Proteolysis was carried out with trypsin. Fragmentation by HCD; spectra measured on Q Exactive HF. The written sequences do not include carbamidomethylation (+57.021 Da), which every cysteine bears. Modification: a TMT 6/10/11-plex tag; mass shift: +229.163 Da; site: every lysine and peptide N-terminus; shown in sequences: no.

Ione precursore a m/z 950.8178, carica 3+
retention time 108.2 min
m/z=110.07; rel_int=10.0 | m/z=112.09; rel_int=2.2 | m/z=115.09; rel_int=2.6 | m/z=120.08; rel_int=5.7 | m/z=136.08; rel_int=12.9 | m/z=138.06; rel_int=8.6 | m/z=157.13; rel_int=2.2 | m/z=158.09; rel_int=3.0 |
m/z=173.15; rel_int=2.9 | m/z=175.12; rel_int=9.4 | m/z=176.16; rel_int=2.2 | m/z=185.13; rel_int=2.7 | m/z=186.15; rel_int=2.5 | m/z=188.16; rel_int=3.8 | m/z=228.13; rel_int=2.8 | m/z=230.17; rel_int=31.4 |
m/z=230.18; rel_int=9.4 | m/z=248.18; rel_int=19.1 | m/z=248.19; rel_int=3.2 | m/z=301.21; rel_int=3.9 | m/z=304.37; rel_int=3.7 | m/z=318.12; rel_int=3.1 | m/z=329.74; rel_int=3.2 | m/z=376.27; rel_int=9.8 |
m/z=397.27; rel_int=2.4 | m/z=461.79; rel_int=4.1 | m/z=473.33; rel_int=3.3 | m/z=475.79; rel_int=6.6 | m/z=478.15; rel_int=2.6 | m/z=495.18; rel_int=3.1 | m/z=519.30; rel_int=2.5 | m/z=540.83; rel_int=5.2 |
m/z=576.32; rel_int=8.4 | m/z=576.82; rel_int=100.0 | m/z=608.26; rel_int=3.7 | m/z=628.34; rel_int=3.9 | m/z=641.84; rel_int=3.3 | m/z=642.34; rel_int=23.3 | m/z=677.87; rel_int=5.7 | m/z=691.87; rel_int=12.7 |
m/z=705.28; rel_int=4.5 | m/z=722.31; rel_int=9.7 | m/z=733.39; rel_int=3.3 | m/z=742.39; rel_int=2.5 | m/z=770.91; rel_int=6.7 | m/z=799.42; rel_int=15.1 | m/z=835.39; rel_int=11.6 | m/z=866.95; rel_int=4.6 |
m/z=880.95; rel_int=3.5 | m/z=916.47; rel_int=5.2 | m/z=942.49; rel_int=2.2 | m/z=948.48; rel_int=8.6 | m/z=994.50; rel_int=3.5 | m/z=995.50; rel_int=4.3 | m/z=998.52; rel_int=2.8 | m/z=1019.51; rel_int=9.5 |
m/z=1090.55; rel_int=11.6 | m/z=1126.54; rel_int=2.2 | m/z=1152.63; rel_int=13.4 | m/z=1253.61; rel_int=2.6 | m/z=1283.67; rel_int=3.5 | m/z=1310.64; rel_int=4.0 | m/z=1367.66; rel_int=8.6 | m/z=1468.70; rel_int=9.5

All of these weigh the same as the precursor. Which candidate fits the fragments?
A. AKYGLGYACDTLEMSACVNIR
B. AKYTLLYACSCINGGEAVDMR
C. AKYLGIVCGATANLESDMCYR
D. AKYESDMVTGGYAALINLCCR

D - AKYESDMVTGGYAALINLCCR.

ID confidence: 0.99
Identified fragments: imm(R-NH3) at 112.09 | imm(Y) at 136.08 | internal AL-CO at 157.13 | y1-NH3 at 158.09 | y1 at 175.12 | internal AL at 185.13 | internal IN at 228.13 | tag ion at 230.17 | b1 at 301.21 | y2-NH3 at 318.12 | b2^2+ at 329.74 | b4^2+ at 475.79 | y3-NH3 at 478.15 | y3 at 495.18 | b5^2+ at 519.30 | b6^2+ at 576.82 | y4 at 608.26 | b7^2+ at 642.34 | b8^2+ at 691.87 | y5-NH3 at 705.28 | y5 at 722.31 | b9-H2O^2+ at 733.39 | b9^2+ at 742.39 | b10^2+ at 770.91 | b11^2+ at 799.42 | y6 at 835.39 | b12^2+ at 880.95 | b13^2+ at 916.47 | y7 at 948.48 | y8 at 1019.51 | y9 at 1090.55 | b6 at 1152.63 | y10 at 1253.61 | b7 at 1283.67 | y11 at 1310.64 | y12 at 1367.66 | y13 at 1468.70